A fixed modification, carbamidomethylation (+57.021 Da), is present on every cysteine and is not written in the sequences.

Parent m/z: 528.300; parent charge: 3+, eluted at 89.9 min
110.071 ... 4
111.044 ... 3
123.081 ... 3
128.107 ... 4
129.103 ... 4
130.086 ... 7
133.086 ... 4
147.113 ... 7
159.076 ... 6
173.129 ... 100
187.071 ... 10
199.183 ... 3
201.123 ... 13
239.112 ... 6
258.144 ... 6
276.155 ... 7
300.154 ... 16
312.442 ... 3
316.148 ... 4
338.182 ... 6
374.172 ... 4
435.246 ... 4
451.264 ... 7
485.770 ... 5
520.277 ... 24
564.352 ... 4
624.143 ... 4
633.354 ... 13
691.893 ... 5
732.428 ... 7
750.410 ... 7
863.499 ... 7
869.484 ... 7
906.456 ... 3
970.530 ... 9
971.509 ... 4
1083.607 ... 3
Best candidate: SLDALITHVLPFEK, probability 99%
Elemental formula: C74H119N17O21 | Calculated mass: 1581.8766 Da | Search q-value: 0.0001 | Neutral mass: 1581.878 Da | Order not shown by the fragments: S1-L2, A4-L5, P11-F12
Peak annotations: immonium H 110.071, y1-H2O 129.103, y1-NH3 130.086, y1 147.113, int(DA-CO) 159.076, a2 173.129, int(DA) 187.071, b2 201.123, int(TH) 239.112, y2-H2O 258.144, y2 276.155, int(LDA) 300.154, b3 316.148, int(THV) 338.182, int(PFE) 374.172, y7++ 435.246, int(ITHV) 451.264, y8++ 485.770, y4 520.277, y5 633.354, y12++ 691.893, y6 732.428, y7 869.484, y8 970.530, y9 1083.607

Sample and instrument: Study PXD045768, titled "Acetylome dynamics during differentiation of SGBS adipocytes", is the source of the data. Sample species: Homo sapiens. Cleaved with trypsin. Source instrument: Q Exactive HF.